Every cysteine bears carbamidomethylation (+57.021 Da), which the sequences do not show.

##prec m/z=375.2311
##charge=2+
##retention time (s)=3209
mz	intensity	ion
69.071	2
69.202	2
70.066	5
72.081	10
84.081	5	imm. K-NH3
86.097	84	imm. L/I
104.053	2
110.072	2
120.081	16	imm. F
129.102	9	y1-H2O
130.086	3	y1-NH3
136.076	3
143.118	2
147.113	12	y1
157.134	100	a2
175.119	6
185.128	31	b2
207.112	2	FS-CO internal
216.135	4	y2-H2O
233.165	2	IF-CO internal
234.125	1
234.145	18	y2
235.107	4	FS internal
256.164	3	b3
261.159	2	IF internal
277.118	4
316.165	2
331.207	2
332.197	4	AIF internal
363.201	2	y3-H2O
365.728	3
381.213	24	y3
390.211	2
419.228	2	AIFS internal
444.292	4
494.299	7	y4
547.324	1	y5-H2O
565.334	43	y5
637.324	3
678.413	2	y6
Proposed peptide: AIAIFSK
Probability correct: 0.99
Elemental formula: C36H60N8O9; Theoretical neutral mass: 748.4483 Da; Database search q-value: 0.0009; Protein: C-type cytochrome biogenesis protein CcmI (ccmI, A0ABX6EKK6); Position in protein: 241-247; Precursor neutral mass: 748.448 Da; Order not shown by the fragments: none

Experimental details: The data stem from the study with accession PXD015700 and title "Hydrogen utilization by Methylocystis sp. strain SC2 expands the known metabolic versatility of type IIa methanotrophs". The sample analysed here came from Methylocystis hydrogenophila. Sample conditions: strain: SC2; material: cells. Proteins were digested with trypsin. Run on Q Exactive.